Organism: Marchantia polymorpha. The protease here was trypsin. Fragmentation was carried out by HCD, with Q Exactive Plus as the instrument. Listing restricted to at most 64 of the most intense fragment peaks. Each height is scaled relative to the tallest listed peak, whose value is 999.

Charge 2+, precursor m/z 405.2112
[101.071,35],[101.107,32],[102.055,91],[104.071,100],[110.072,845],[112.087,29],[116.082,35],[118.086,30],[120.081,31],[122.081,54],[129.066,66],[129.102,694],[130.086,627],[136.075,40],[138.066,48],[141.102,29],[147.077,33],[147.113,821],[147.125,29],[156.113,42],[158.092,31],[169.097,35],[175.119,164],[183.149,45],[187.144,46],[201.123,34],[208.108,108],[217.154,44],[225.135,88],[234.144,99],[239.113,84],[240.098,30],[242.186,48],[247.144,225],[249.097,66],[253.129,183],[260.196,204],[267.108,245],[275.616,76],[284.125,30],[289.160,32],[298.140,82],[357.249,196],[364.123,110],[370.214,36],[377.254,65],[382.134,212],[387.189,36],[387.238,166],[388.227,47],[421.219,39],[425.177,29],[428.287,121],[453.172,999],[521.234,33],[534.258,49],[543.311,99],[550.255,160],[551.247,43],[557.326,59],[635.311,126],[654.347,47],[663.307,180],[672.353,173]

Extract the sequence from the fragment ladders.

Precursor neutral mass is 808.408 Da (m/z 405.2112, charge state 2+).

Here is the y series, read from the C-terminus and starting from water plus a proton (19.018):
y1 147.113: +128.095 = K
y2 260.196: +113.083 = L/I
y3 357.249: +97.053 = P
y4 428.287: +71.038 = A
y5 543.311: +115.024 = D
y6 672.353: +129.042 = E
From the end of the y ladder to the whole peptide (MH+): 137.06 = H

b series, N-terminal end first, starting from the mass of a proton (1.007):
b2 267.108: +266.101 = a gap that could be E + H
b3 382.134: +115.026 = D
b4 453.172: +71.038 = A
b6 663.307: +210.135 = a gap that could be L/I + P
Subtract the last b ion from the whole peptide (MH+, less water): 128.10 = K

The peptide HEDAPLK is the match, with a theoretical mass of 808.408 Da. The masses do not tell L from I, so that choice is not read from the ladders.

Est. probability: 0.99
Marked peaks: 101.11 imm(K), 102.06 imm(E), 110.07 imm(H), 129.10 y1-H2O, 130.09 y1-NH3, 141.10 int AP-CO, 147.11 y1, 169.10 int AP, 239.11 a2, 242.19 y2-H2O, 249.10 b2-H2O, 260.20 y2, 267.11 b2, 275.62 b5++, 284.13 int DAP, 357.25 y3, 364.12 b3-H2O, 382.13 b3, 425.18 a4, 428.29 y4, 453.17 b4, 543.31 y5, 635.31 a6, 654.35 y6-H2O, 663.31 b6, 672.35 y6